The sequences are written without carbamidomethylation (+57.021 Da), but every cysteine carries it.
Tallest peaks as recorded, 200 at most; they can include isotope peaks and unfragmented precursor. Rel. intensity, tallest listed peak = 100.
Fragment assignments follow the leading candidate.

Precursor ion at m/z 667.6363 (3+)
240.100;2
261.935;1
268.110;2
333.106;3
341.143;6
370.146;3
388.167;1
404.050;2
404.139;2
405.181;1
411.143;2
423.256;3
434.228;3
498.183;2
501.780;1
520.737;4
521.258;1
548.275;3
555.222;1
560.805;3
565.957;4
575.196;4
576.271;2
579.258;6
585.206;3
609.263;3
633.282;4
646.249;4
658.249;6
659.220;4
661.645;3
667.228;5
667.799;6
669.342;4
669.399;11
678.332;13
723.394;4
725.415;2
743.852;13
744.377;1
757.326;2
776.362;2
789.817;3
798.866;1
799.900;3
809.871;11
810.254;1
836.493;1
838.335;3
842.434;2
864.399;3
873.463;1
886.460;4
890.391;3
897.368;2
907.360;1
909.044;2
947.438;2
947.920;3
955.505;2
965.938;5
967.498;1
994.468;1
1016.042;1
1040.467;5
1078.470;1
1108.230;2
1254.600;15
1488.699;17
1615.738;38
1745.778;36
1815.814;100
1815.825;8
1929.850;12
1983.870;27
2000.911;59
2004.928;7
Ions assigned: 423.256 (y3), 1040.467 (y8), 520.737 (y8(2+)), 1254.600 (y9), 678.332 (y10(2+)), 743.852 (y11(2+)), 1615.738 (y12), 1815.814 (y14), 1929.850 (y15), 646.249 (b6), 789.817 (b13(2+)), 521.258 (y4-17), 240.100 (b3-17), 498.183 (b5-17), 576.271 (EMTK[+86.0368] internal)
Interpretation: ANAEEMTK[+86.0368]YHSDDYIK - 0.90
Formula: C86H129N21O32S; Theoretical neutral mass: 1999.8833 Da; Mass error: +1.9 ppm; Cleavages seen: 8 of 15; Residues the ladder does not order: A3-E4, Y9-D13, Y14-K16

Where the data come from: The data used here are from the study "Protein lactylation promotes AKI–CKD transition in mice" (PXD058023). Sample species: Mus musculus. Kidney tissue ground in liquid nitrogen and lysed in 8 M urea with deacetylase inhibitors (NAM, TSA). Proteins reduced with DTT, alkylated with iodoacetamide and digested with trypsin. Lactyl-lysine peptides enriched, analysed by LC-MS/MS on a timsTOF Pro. Conditions of this sample: material: kidney. The peptides come from proteins digested with trypsin. The spectra were recorded on timsTOF Pro. Fragment m/z values are singly charged equivalents where a charge could be assigned, and as recorded otherwise.